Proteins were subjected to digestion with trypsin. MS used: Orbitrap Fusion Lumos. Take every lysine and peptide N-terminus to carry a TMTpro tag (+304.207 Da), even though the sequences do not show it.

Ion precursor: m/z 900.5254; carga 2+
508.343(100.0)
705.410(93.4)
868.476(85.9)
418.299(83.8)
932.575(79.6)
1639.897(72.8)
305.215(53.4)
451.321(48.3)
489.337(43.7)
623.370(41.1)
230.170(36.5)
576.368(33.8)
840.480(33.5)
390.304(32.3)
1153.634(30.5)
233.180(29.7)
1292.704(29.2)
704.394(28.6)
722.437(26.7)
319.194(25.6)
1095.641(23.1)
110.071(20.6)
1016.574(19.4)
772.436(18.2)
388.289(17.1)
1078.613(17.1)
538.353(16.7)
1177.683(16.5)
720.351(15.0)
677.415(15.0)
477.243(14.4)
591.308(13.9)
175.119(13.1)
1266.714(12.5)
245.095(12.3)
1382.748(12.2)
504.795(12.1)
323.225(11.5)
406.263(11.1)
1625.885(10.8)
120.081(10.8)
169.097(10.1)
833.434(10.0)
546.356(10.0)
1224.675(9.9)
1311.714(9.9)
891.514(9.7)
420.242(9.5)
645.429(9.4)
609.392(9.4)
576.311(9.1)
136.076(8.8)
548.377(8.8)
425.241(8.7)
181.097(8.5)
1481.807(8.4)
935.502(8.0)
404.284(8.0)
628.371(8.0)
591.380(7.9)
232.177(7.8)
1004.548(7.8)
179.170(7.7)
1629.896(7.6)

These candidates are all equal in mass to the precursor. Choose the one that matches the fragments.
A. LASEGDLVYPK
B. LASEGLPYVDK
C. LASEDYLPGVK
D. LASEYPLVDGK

It is D, LASEYPLVDGK. Matching b and y ions: 10 for A, 9 for B, 9 for C and 17 for D.

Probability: 0.99
Peaks accounted for:
* 136.076 = imm. Y
* 305.215 = cleaved tag
* 390.304 = a1
* 418.299 = b1
* 425.241 = internal PLVD
* 451.321 = y1
* 489.337 = b2
* 508.343 = y2
* 548.377 = a3
* 576.368 = b3
* 623.370 = y3
* 677.415 = a4
* 705.410 = b4
* 722.437 = y4
* 840.480 = a5
* 868.476 = b5
* 891.514 = parent-H2O++
* 932.575 = y6
* 1078.613 = b7
* 1095.641 = y7
* 1177.683 = b8
* 1224.675 = y8
* 1292.704 = b9
* 1311.714 = y9
* 1382.748 = y10